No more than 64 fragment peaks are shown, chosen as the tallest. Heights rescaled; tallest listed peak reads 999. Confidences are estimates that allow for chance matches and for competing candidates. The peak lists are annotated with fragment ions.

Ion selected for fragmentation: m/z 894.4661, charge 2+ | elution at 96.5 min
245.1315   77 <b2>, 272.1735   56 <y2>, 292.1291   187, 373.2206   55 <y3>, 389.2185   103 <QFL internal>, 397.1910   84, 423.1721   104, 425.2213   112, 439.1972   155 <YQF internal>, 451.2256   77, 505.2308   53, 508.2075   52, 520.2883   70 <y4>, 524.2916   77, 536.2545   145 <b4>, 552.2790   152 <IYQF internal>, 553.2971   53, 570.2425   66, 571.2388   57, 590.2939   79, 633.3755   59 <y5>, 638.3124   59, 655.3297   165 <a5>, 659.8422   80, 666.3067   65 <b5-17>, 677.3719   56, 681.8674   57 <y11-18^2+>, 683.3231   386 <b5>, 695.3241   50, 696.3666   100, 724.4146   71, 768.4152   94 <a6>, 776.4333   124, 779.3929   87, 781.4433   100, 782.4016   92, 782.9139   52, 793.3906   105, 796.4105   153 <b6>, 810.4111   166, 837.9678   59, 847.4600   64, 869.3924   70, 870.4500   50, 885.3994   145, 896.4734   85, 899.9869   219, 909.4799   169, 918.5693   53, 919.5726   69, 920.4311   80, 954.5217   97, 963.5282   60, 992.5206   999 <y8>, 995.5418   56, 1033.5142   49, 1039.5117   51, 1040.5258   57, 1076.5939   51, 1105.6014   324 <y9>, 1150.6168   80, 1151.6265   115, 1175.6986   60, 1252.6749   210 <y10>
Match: MIYQFLPDFLFTPR (very strong)
Modifications: none
Monoisotopic mass: 1786.9116 Da
Mass error: +3.4 ppm
Explained intensity: 46%
Backbone bonds with an ion: 8 of 13
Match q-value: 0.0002
Observed mass: 1786.918 Da

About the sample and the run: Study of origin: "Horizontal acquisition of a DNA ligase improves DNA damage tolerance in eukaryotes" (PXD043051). Sample source (organism): Adineta vaga. The protease here was trypsin. What were the spectra measured on? timsTOF Pro.